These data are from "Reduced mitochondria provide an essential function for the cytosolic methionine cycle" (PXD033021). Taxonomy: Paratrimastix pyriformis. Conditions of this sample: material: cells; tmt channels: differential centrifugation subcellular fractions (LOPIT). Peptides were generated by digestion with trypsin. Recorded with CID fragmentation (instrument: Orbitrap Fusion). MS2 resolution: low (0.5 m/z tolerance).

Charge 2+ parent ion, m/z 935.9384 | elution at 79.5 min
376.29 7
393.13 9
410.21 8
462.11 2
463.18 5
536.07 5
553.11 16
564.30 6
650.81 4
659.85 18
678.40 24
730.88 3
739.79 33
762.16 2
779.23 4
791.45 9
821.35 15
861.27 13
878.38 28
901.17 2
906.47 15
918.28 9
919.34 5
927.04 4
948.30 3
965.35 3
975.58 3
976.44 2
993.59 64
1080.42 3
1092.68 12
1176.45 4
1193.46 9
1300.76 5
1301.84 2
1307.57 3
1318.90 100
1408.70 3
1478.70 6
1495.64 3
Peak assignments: y10 1318.90, y7 993.59, y11++ 739.79, b7 or y13++ 878.38, y4 678.40, y10++ 659.85, b4 553.11, y6 906.47, y12++ 821.35, b7-NH3 861.27, y8 1092.68, b3 393.13, y5 791.45, b10 1193.46, y1 376.29, y3 564.30, y11 1478.70, b4-NH3 536.07, y2 463.18, y10-H2O 1300.76, b10-NH3 1176.45, y10-H2O++ 650.81, prec-H2O++ 927.04, b6 779.23, b12 1408.70, b9 1080.42, b8-NH3 948.30, b8 965.35, y11-H2O++ 730.88, y7-H2O 975.58, b11 1307.57, b13 1495.64, b6-NH3 762.16, y10-H2O M+1 1301.84
First choice: DNYC[Carbamidomethyl]PEVSDINTSK[TMT6plex]
Certainty: 0.99
Next best: -
PTMs: carbamidomethylation on C4 and a TMT 6/10/11-plex tag on K14
Formula: C75[13C]4H124N19[15N]O30S
Calculated mass: 1869.8617 Da
Error: +0.3 ppm
Cleavages seen: 11 of 13
Organism: Paratrimastix pyriformis
Observed mass: 1869.862 Da
Order taken from the database: D1-N2, P5-E6